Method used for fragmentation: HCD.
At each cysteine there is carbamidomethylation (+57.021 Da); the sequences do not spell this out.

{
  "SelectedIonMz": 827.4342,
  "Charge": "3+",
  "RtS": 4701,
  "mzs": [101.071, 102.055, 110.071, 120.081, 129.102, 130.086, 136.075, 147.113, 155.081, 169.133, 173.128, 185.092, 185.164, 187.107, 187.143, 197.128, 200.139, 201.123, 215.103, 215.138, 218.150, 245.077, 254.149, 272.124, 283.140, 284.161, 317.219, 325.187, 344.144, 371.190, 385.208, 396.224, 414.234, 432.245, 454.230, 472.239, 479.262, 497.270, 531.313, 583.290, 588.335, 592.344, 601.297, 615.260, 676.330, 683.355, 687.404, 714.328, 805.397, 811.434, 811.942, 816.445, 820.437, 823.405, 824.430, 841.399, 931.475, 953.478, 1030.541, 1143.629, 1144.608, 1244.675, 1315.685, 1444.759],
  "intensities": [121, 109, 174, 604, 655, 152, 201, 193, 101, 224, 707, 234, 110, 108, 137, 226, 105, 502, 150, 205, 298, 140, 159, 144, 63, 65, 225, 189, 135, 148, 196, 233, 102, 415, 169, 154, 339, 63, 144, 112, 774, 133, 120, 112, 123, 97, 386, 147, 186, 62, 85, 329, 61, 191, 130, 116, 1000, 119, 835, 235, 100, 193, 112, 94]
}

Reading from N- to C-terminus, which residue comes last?
Residue: lysine (K).

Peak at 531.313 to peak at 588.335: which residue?
Difference 57.022, in line with glycine (G) (residue mass 57.021).

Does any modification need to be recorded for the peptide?
None to report.

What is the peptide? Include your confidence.
SLTTSFGFPVGAATLVDEVGVDVAK, probability 99%

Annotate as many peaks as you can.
[(102.055, "immonium E"), (120.081, "immonium F"), (129.102, "y1-18"), (130.086, "y1-17"), (147.113, "y1"), (169.133, "int. PV-28"), (173.128, "a2"), (187.107, "int. VD-28"), (187.143, "int. LT-28"), (197.128, "int. PV"), (200.139, "y2-18"), (201.123, "b2"), (215.103, "int. VD"), (215.138, "int. LT"), (218.150, "y2"), (245.077, "int. DE"), (254.149, "int. PVG"), (272.124, "int. GVD"), (284.161, "b3-18"), (317.219, "y3"), (325.187, "int. PVGA"), (344.144, "int. VDE"), (371.190, "int. VGVD"), (385.208, "b4-18"), (396.224, "int. PVGAA"), (414.234, "y4-18"), (432.245, "y4"), (472.239, "b5-18"), (497.270, "int. PVGAAT"), (531.313, "y5"), (588.335, "y6"), (676.330, "b7-18"), (687.404, "y7"), (811.942, "y17-17(2+)"), (816.445, "y8"), (823.405, "b8-18"), (931.475, "y9"), (1030.541, "y10"), (1143.629, "y11"), (1244.675, "y12")]

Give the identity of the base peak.
m/z 931.475 is due to y9, that is, the last 9 residues (DEVGVDVAK), charge 1+.